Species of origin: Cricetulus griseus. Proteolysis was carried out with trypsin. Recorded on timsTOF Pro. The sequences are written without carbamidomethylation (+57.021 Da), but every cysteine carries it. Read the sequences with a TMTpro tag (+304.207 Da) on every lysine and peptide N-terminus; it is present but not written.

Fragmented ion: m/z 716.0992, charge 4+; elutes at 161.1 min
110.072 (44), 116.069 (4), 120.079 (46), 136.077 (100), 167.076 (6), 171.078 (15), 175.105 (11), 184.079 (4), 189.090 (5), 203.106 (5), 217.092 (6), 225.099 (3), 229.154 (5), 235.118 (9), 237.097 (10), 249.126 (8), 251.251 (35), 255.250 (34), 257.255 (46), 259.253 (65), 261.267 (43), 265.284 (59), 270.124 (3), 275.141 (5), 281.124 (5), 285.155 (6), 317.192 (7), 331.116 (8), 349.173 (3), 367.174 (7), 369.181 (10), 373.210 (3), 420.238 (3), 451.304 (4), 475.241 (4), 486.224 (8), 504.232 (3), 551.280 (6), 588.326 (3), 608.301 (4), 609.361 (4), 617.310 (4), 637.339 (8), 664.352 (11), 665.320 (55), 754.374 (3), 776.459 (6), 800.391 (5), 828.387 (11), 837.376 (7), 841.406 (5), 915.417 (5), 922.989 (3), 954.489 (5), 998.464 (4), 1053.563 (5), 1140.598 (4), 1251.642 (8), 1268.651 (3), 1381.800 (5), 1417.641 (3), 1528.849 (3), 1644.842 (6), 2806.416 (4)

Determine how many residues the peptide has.
It contains 24 residues.

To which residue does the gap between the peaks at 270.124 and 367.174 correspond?
The gap amounts to 97.050; the matching residue is proline (P) at residue mass 97.053.

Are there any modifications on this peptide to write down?
No, none.

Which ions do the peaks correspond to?
270.124 -> y3 +HGG | 367.174 -> y4 +P | 504.232 -> y5 +H | 617.310 -> y6 +L | 754.374 -> y7 +H | 841.406 -> y8 +S | 954.489 -> y9 +I | 1053.563 -> y10 +V | 1140.598 -> y11 +S | 1268.651 -> y12 +Q | 420.238 -> b1 +D | 551.280 -> b2 +M | 608.301 -> b3 +G | 665.320 -> b4 +G | 828.387 -> b5 +Y | 915.417 -> b6 +S | 1251.642 -> y12-NH3 | 998.464 -> b7-H2O | 800.391 -> a5 | 475.241 -> int SHLH | 110.072 -> imm H | 120.079 -> imm F | 136.077 -> imm Y

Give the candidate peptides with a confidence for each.
1) DMGGYSTTTDFIQSVISHLHPHGG	99%

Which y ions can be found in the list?
y3, y4, y5, y6, y7, y8, y9, y10, y11 and y12.

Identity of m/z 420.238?
The signal at m/z 420.238 corresponds to b1, namely the first residue (D), charge 1+.

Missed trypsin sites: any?
None present.

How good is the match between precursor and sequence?
The theoretical m/z is 716.1016, which gives an error of -3.4 ppm.